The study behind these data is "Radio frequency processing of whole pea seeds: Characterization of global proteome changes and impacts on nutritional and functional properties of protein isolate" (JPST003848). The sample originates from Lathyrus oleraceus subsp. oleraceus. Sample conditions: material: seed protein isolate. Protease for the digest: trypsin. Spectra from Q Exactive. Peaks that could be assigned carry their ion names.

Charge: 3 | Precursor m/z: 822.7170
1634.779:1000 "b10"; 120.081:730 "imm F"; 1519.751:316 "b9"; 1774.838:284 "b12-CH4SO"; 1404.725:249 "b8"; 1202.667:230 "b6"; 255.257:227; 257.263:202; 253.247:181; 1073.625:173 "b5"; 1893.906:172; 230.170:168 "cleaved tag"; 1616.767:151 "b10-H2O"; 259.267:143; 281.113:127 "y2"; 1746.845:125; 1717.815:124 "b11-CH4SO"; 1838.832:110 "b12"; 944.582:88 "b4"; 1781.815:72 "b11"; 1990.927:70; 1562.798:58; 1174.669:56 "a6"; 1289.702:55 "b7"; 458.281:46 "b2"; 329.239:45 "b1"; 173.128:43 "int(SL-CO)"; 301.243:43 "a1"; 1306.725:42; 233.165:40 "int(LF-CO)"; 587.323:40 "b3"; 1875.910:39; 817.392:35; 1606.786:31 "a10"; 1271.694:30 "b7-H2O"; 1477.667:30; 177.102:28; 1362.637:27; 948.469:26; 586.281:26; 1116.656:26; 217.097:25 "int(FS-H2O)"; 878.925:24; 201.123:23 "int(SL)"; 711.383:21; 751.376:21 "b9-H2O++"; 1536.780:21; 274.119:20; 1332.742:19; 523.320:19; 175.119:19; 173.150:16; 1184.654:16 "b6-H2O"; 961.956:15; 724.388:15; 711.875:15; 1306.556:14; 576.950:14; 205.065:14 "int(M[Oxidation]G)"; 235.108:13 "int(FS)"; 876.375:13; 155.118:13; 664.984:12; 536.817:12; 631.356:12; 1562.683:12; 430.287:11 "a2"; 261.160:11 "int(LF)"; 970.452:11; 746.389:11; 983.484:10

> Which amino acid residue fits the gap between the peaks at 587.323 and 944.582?
The residue mass of lysine (K) with a TMT 6/10/11-plex tag is 357.258, which matches the gap of 357.259.

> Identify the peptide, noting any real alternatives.
1. [TMT6plex]-VEEK[TMT6plex]EESDDDM[Oxidation]GFSLFD, very high, 99%

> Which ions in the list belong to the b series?
b1, b2, b3, b4, b5, b6, b7, b8, b9, b10, b11 and b12.